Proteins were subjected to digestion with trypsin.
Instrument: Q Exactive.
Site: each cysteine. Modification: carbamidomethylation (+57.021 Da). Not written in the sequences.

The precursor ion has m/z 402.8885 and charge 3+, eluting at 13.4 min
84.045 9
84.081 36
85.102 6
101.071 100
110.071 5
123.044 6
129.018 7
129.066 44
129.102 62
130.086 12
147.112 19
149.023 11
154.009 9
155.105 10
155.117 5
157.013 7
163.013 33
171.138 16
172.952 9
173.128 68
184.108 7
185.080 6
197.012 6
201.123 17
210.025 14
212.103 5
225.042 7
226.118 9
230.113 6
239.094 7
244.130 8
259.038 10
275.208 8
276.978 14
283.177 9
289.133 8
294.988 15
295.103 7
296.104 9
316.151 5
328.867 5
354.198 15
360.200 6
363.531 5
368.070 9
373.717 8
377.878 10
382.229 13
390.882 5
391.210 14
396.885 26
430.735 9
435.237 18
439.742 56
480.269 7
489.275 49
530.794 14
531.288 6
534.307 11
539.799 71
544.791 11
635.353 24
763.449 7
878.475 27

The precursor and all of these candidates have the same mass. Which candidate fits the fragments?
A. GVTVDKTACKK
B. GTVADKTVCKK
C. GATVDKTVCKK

C
b and y ions matched: 3 for A, 9 for B and 13 for C.

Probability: 0.99
Peak identities: 84.081 -> immonium K-NH3 | 101.071 -> a2 | 129.066 -> b2 | 129.102 -> y1-H2O | 130.086 -> y1-NH3 | 147.112 -> y1 | 173.128 -> internal TV-CO | 201.123 -> internal TV | 212.103 -> b3-H2O | 230.113 -> b3 | 244.130 -> internal DK | 275.208 -> y2 | 289.133 -> internal CK | 316.151 -> internal TVD | 360.200 -> y9(3+) | 373.717 -> y6-NH3(2+) | 382.229 -> y6(2+) | 396.885 -> parent-H2O(3+) | 430.735 -> y7-H2O(2+) | 435.237 -> y3 | 439.742 -> y7(2+) | 480.269 -> y8-H2O(2+) | 489.275 -> y8(2+) | 530.794 -> y9-H2O(2+) | 531.288 -> y9-NH3(2+) | 534.307 -> y4 | 539.799 -> y9(2+) | 635.353 -> y5 | 763.449 -> y6 | 878.475 -> y7